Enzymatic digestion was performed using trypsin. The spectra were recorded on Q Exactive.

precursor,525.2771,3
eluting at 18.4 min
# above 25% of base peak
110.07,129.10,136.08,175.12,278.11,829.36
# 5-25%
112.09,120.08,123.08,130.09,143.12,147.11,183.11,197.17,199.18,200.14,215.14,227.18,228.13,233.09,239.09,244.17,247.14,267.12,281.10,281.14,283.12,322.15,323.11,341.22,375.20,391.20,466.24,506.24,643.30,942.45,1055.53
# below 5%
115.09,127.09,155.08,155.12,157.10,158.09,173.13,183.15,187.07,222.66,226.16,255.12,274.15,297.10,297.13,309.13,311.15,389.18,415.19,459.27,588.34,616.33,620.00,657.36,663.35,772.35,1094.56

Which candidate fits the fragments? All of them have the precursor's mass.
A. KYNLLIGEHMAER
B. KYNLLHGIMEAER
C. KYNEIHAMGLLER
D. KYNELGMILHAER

A fits best.

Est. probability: 99%
Peak labels:
ion	m/z
imm(H)	110.07
imm(R-17)	112.09
imm(Y)	136.08
y(1)-17	158.09
y(1)	175.12
b(2)-18	274.15
y(5)(2+)	322.15
int(NLL)	341.22
y(3)	375.20
b(3)-17	389.18
int(YNL)	391.20
y(7)(2+)	415.19
y(4)	506.24
y(5)	643.30
y(6)	772.35
y(7)	829.36
y(8)	942.45
y(9)	1055.53